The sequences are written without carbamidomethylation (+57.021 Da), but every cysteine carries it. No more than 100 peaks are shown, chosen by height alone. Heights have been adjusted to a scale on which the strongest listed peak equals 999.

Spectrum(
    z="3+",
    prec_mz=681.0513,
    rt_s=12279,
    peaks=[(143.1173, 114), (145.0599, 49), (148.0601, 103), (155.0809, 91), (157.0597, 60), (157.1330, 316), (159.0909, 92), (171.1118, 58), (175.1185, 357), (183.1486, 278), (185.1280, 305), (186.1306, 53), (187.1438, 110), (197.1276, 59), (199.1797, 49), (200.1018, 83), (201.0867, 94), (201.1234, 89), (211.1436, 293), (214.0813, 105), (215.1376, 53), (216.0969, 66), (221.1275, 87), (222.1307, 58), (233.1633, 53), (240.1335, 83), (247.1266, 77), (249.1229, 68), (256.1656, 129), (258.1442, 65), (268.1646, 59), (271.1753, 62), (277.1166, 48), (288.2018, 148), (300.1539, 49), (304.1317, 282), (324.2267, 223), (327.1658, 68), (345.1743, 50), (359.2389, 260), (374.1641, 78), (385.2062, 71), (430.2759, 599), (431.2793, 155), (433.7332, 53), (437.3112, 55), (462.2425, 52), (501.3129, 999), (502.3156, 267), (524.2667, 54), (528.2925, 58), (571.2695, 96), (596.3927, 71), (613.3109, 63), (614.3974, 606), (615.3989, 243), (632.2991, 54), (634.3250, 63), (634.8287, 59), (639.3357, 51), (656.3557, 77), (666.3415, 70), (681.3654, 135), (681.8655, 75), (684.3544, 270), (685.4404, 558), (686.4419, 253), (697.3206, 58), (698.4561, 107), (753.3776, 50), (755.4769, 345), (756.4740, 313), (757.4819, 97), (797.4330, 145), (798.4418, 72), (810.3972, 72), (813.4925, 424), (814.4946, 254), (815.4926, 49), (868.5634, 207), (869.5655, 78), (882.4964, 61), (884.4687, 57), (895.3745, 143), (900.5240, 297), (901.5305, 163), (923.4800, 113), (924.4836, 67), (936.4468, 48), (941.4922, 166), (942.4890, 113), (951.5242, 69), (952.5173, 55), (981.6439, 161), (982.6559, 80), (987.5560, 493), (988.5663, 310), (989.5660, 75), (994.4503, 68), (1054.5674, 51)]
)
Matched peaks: y1 at 175.1185; y2 at 288.2018; y3 at 359.2389; y4 at 430.2759; y5 at 501.3129; y6 at 614.3974; y7 at 685.4404; y9 at 813.4925; y10 at 900.5240; y11 at 987.5560; b2 at 185.1280; b3 at 256.1656; b4 at 385.2062; b6 at 571.2695; b7 at 684.3544; b8 at 797.4330; b9 at 884.4687; b10 at 941.4922; b11 at 1054.5674; y2-NH3 at 271.1753; b7-H2O at 666.3415; b10-H2O at 923.4800; a2 at 157.1330; a7 at 656.3557; internal-GL-CO at 143.1173; internal-SG at 145.0599; internal-GL at 171.1118; internal-GAA at 200.1018; internal-AE at 201.0867; internal-LS at 201.1234; internal-SGA at 216.0969; internal-LSG-H2O at 240.1335; internal-LSG at 258.1442; internal-EGL at 300.1539; internal-SGIS at 345.1743; b2 isotope at 186.1306; y4 isotope at 431.2793; y5 isotope at 502.3156; y6 isotope at 615.3989; y7 isotope at 686.4419; b8 isotope at 798.4418; y9 isotope at 814.4946; y9 2nd isotope at 815.4926; y10 isotope at 901.5305; b10-H2O isotope at 924.4836; b10 isotope at 942.4890; y11 isotope at 988.5663; y11 2nd isotope at 989.5660
Peptide call: LAAEEGLLSGISSGAALAAAIR
Certainty: confident, 99%
Calculated mass: 2040.1215 Da | Backbone bonds with an ion: 18 of 21 | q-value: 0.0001 | Measured neutral mass: 2040.132 Da | Order taken from the database: L1-A2, E5-G6, G14-A15

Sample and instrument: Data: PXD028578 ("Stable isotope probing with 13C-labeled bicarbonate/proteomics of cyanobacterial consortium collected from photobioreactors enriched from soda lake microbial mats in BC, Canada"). Sample conditions: organism: cyanobacterial consortium (Candidatus Phormidium alkaliphilum with heterotrophic bacteria); material: cell pellet; treatment: 13C-bicarbonate (2% 13C); setting: stirred photobioreactor, 16:8 h light:dark. Digest: trypsin. MS/MS on Q Exactive, fragmentation by HCD.